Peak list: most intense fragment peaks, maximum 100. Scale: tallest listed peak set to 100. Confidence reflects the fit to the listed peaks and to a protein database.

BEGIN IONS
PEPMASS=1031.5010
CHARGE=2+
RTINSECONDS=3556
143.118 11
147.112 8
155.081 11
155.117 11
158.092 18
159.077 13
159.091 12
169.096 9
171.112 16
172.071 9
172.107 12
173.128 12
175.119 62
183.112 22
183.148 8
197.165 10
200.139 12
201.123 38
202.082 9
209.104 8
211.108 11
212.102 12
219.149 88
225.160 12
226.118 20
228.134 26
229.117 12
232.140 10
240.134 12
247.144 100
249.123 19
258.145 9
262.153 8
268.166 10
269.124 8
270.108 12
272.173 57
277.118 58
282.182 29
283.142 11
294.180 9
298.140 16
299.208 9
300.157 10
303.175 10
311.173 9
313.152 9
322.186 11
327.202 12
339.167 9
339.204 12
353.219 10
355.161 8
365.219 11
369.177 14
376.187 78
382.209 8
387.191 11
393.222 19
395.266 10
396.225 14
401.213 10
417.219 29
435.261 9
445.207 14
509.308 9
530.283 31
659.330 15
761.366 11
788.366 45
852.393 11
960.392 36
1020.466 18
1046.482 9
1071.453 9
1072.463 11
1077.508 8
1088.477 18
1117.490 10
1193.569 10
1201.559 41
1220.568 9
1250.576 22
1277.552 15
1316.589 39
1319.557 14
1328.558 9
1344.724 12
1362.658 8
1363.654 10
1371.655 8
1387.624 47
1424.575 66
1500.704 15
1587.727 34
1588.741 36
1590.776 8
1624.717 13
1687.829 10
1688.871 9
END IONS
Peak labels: {"y1 +R": 175.119, "y2 +F": 322.186, "y3 +A": 393.222, "y4 +H": 530.283, "y5 +E": 659.330, "y6 +E": 788.366, "y9 +QGD": 1088.477, "y10 +L": 1201.559, "y11 +D": 1316.589, "y12 +A": 1387.624, "y13 +L": 1500.704, "y14 +S": 1587.727, "b2 +VF": 247.144, "b3 +E": 376.187, "y1-NH3": 158.092, "y9-NH3": 1071.453, "a2": 219.149, "int LAD": 300.157, "y9-NH3 13C": 1072.463, "y14 13C": 1588.741}
Peptide candidates:
* VFEVSLADLQGDEEHAFR, probability 0.99
Modifications: none; Chemical formula: C91H136N24O31; Calculated monoisotopic mass: 2060.9803 Da; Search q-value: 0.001

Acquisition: The digest was prepared with trypsin. Fragmentation method: HCD.